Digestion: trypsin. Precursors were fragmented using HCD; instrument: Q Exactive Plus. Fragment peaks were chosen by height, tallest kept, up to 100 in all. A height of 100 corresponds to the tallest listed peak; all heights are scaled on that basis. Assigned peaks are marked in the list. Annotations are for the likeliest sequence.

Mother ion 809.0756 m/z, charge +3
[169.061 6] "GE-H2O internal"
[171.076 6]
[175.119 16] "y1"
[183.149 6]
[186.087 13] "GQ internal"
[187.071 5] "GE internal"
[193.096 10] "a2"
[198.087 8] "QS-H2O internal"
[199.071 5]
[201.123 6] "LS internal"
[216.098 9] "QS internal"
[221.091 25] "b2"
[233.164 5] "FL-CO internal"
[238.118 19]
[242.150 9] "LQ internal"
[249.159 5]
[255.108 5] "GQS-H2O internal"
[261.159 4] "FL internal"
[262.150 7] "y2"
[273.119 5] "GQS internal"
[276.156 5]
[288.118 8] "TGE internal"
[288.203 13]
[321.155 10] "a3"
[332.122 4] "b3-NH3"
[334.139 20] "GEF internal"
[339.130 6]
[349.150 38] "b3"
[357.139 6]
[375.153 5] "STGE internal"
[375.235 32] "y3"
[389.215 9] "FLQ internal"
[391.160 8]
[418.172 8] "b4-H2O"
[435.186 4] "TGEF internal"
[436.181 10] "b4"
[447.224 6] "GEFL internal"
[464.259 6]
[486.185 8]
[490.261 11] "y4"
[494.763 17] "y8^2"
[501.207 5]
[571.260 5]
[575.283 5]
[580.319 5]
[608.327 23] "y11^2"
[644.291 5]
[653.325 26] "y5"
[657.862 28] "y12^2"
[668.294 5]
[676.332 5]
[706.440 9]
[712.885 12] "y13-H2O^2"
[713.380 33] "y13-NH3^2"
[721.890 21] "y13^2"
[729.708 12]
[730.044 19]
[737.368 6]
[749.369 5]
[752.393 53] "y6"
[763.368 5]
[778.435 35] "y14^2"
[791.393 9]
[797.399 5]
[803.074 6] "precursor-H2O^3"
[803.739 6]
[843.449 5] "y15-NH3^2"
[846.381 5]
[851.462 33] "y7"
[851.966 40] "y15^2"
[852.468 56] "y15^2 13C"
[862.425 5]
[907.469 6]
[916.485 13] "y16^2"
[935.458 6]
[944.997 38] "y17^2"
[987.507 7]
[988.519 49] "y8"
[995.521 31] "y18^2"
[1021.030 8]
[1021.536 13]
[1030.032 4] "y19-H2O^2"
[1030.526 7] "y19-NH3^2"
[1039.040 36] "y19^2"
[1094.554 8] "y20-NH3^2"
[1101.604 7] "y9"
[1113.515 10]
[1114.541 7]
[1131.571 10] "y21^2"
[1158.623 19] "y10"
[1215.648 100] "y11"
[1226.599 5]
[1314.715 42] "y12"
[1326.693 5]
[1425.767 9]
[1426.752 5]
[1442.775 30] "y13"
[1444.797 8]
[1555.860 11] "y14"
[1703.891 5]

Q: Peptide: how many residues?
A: Residues: 22.

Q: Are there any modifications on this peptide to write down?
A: No.

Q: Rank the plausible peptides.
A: YGQSTGEFLQVGGIHVVYDLSR
How sure: 99%

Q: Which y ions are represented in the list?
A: y1, y2, y3, y4, y5, y6, y7, y8, y9, y10, y11, y12, y13, y14, y15, y16, y17, y18, y19 and y21.